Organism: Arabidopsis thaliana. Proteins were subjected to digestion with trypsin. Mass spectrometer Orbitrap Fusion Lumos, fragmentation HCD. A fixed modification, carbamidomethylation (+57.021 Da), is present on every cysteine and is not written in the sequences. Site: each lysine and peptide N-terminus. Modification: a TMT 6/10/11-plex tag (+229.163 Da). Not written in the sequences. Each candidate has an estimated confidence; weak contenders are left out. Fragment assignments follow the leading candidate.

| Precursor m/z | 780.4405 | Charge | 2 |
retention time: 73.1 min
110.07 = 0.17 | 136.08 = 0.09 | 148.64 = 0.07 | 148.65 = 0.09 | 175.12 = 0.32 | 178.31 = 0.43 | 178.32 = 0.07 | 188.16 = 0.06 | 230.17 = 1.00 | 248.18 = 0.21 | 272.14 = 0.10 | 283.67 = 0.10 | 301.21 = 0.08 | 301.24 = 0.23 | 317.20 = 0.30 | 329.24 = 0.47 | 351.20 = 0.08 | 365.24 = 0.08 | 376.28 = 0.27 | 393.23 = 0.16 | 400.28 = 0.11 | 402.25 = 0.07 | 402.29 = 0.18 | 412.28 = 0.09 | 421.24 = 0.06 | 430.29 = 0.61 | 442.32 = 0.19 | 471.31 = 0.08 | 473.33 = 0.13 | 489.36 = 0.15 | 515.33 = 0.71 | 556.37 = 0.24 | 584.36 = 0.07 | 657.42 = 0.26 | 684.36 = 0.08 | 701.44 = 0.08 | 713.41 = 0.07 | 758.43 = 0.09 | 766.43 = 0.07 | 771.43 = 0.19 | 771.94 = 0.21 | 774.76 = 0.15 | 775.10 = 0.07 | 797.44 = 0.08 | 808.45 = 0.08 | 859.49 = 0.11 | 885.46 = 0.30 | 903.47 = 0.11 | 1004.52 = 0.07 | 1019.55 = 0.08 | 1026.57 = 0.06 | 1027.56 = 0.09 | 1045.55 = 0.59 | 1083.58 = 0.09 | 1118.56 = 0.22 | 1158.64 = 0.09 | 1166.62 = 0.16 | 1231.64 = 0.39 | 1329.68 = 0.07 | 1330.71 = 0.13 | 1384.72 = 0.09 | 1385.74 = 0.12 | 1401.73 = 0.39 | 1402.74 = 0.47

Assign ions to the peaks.
y1 = 175.12, y3 = 402.25, y4 = 515.33, y6(2+) = 351.20, y7 = 903.47, y8 = 1004.52, y9 = 1118.56, y10 = 1231.64, b1 = 329.24, b2 = 442.32, b3 = 556.37, b4 = 657.42, b5 = 859.49, b7 = 1045.55, b8 = 1158.64, y2-NH3 = 272.14, y7-H2O = 885.46, a1 = 301.24, prec-H2O(2+) = 771.43, prec-NH3(2+) = 771.94, cleaved tag = 230.17

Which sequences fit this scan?
VINTW(+15.99)ADIINR (high)